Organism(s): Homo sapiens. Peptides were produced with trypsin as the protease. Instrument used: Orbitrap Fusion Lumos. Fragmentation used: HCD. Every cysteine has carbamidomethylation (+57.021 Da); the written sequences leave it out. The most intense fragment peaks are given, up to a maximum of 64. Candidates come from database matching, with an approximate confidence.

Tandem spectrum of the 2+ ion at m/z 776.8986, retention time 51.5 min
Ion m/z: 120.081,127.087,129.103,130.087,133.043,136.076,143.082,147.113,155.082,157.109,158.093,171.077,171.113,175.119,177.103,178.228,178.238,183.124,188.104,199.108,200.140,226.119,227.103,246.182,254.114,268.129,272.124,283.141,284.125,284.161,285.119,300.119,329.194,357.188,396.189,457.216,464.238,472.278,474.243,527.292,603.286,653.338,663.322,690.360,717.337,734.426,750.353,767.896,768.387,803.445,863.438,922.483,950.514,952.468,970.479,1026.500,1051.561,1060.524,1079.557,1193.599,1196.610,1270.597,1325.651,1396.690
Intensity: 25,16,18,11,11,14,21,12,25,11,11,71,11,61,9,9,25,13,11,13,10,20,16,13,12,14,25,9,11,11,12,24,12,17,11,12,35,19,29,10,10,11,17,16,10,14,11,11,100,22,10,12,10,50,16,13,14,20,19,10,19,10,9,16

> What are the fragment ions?
175.119 is y1 | 474.243 is y4 | 603.286 is y5 | 750.353 is y6 | 863.438 is y7 | 1026.500 is y8 | 1196.610 is y10 | 1325.651 is y11 | 663.322 is y11++ | 1396.690 is y12 | 357.188 is b3 | 527.292 is b5 | 690.360 is b6 | 803.445 is b7 | 950.514 is b8 | 1079.557 is b9 | 1193.599 is b10 | 157.109 is y1-H2O | 158.093 is y1-NH3 | 457.216 is y4-NH3 | 329.194 is a3 | 1051.561 is a9 | 767.896 is precursor-H2O++ | 768.387 is precursor-NH3++ | 171.113 is int. GL | 120.081 is Imm-F | 136.076 is Imm-Y

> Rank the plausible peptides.
RAEGLYLFENGQR
Reliability: 0.99

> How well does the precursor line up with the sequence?
Computed m/z 776.8970, giving +2.1 ppm error.

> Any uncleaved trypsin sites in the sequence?
The peptide has 1, after R1.

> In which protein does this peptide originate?
C-type lectin domain family 11 member A (CLEC11A, Q9Y240), residues 246 to 258.